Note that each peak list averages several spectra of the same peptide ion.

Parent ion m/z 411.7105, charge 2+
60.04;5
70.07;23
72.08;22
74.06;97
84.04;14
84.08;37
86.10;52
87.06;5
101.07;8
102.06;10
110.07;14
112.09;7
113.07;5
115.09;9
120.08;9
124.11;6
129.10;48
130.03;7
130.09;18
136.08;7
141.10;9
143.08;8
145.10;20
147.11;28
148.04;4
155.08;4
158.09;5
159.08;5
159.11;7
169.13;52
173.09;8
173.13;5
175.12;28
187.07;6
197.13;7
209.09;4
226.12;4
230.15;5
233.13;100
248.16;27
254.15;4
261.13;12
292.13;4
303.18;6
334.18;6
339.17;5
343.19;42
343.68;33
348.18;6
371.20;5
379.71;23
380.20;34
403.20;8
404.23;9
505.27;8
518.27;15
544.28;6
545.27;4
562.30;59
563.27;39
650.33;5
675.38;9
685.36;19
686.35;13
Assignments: 74.06 Imm-T, 84.04 Imm-Q-NH3, 86.10 Imm-L/I, 101.07 Imm-Q, 112.09 Imm-R-NH3, 158.09 y1-NH3, 175.12 y1, 197.13 b2-CH4SO, 233.13 a2, 254.15 b3-CH4SO, 261.13 b2, 303.18 y2, 379.71 parent-CH4SO²⁺, 403.20 parent-NH3²⁺, 404.23 y3, 505.27 y4, 544.28 y5-H2O, 545.27 y5-NH3, 562.30 y5, 675.38 y6
Candidate peptides:
1. M(ox)LGTTQR, almost certain, 99%
PTMs: oxidation on M1 | Elemental formula: C32H59N11O12S | Backbone bonds with an ion: 6 of 6 | From protein: tRNA-2-methylthio-N(6)-dimethylallyladenosine synthase (miaB, P0AEI1) | Location: 380-386 | Residues the ladder does not order: none

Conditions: Source species: Escherichia coli. These are HCD spectra.